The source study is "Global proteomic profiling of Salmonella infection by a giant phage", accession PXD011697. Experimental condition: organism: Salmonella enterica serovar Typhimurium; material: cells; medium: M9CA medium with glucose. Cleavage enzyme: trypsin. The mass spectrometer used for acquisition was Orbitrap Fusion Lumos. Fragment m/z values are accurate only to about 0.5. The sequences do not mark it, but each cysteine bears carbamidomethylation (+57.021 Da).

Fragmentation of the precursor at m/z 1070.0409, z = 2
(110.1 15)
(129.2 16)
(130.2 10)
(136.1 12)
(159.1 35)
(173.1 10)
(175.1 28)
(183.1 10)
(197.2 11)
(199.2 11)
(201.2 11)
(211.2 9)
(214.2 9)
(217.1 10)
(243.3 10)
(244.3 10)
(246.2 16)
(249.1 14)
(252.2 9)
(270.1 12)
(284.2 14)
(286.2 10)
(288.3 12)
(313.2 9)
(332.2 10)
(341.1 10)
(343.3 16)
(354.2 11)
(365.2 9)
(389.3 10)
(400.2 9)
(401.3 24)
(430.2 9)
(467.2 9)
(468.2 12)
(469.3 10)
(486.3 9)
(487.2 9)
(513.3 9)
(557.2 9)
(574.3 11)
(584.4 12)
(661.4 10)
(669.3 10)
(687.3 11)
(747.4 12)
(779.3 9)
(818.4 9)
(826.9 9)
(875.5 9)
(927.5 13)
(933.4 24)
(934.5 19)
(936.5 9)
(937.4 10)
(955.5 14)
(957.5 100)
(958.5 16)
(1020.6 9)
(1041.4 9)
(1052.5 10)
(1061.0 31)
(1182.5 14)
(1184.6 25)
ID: ELEDW(diox)LHNLPGTSVDILR
Conf.: possible
Measured neutral mass: 2138.067 Da
Annotation:
  110.1 immonium H
  175.1 y1
  270.1 y2-H2O
  288.3 y2
  354.2 b3-H2O
  401.3 y3
  487.2 b4
  661.4 y12++
  687.3 b5-H2O
  818.4 b6
  927.5 a7
  937.4 b7-H2O
  955.5 b7
  957.5 y9
  958.5 y9 isotope
  1041.4 a8
  1052.5 b8-NH3 or y10-H2O
  1061.0 p-H2O++
  1182.5 b9
  1184.6 y11